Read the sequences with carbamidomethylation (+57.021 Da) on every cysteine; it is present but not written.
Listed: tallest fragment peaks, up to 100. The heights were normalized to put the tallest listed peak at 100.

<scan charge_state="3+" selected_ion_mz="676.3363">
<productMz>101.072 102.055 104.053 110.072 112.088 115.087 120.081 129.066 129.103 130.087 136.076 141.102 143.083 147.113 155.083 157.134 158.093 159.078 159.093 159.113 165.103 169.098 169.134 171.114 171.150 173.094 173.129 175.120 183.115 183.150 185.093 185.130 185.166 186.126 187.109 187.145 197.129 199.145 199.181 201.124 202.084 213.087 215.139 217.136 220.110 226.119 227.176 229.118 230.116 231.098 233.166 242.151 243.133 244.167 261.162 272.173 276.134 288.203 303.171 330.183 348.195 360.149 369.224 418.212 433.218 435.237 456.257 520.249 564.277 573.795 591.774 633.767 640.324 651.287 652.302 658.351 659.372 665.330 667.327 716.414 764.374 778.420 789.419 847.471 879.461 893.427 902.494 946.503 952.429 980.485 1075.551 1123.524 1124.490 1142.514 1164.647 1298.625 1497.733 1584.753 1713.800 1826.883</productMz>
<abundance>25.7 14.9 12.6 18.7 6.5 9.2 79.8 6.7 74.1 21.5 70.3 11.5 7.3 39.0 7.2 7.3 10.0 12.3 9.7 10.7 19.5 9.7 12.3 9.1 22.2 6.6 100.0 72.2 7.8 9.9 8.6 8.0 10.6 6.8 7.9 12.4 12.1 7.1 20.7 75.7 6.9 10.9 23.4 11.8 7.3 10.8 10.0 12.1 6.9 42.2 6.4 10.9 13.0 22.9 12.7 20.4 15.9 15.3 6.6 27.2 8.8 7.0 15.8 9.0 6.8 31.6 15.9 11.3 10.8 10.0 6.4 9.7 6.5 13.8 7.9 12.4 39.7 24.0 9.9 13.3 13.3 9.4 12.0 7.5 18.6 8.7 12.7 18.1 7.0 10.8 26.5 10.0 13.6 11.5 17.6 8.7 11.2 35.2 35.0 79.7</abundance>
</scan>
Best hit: TVIESSPESPVTITEPYR with a sodium ion in place of a proton (+21.982 Da); the site is not settled
Estimated probability: 0.90
Taxon: Homo sapiens
Precursor neutral mass: 2025.987 Da
Ion assignments: 173.129: a2+ | 1826.883: y16+ | 201.124: b2+ | 175.120: y1+ | 136.076: Imm-Y | 1584.753: y14+ | 1713.800: y15+ | 435.237: y3+ | 665.330: y5+ | 879.461: y7+ | 102.055: Imm-E | 1497.733: y13+ | 564.277: y4+ | 158.093: y1-NH3+ | 778.420: y6+ | 418.212: y3-NH3+ | 183.115: b2-H2O+ | 952.429: b9+ | 112.088: Imm-R-NH3

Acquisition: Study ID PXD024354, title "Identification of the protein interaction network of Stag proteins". The sample under study is from Homo sapiens. Experimental condition: strain: HCT116 RAD21-mAID-mClover OsTIR1; material: chromatin-bound protein immunoprecipitate. Proteolytic enzyme: trypsin. Note that the instrument was Q Exactive. The peak lists were processed by MaxQuant, which moves fragments of known charge to their 1+ m/z.